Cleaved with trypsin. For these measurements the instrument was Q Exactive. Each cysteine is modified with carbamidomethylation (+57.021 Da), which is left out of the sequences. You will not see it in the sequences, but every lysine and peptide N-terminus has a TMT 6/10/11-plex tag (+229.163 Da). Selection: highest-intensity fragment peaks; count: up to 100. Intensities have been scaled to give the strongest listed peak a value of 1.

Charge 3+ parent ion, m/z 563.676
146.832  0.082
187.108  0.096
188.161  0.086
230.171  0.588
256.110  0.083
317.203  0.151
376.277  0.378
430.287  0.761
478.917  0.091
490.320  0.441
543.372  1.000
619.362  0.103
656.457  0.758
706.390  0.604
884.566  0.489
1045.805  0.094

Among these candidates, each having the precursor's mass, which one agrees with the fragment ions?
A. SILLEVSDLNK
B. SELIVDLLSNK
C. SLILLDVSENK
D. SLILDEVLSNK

Final answer: C, SLILLDVSENK. Matched fragment ions of the b and y series: 7 for A, 3 for B, 9 for C and 6 for D.

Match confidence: 99%
Peak annotations: internal VS (187.108), cleaved tag (230.171), b1 (317.203), y1 (376.277), b2 (430.287), y2 (490.320), b3 (543.372), y3 (619.362), b4 (656.457), y4 (706.390), b6 (884.566)